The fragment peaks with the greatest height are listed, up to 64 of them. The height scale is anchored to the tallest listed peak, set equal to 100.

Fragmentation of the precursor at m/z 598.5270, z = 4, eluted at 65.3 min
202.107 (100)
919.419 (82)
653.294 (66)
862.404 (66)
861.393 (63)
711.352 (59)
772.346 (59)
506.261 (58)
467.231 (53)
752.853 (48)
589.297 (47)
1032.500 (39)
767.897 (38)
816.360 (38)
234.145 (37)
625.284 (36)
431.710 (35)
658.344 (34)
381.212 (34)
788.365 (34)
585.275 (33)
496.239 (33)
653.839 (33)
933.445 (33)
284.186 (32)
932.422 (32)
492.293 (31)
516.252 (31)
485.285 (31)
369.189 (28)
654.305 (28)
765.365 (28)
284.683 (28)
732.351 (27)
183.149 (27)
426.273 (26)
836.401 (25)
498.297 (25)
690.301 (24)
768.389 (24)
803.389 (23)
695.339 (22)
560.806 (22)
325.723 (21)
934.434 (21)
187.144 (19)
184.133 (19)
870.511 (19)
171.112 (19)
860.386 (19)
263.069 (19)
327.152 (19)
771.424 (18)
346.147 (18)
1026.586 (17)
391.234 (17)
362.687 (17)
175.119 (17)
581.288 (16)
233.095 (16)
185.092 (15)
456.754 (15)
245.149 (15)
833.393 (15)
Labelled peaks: 234.145: y2, 327.152: b5++, 381.212: y3, 391.234: b3, 496.239: y4, 506.261: b4, 589.297: b5-CH4SO, 625.284: y5, 653.294: b5, 695.339: y11++, 752.853: y12++, 772.346: y6, 788.365: y13++, 816.360: b6, 861.393: y14-NH3++, 919.419: y7, 1032.500: y8
Candidate: KYVDM(ox)YADNDKLFFEDFSK, 0.99
Modifications: oxidation on M5; Formula: C110H155N23O35S; Theoretical neutral mass: 2390.0777 Da; Precursor mass error: +0.5 ppm; Explained intensity: 36%; Bond coverage: 13 of 18; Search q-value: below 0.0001; From protein: Cytochrome c peroxidase, mitochondrial (Esi_0009_0009, D8LTK5); Protein's organism: Ectocarpus siliculosus; Precursor neutral mass: 2390.079 Da; Residues whose order the peaks leave open: K1-V3, N9-K11, S18-K19

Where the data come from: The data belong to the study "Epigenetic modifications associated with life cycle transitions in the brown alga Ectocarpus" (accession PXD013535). The sample was prepared from Ectocarpus siliculosus. Sample details: strain: Ec32; material: histones from isolated nuclei; extract: acid-extracted histones, SDS-PAGE gel band, protease digest. Proteins were digested with trypsin. Recorded with HCD fragmentation (instrument: Q Exactive HF-X).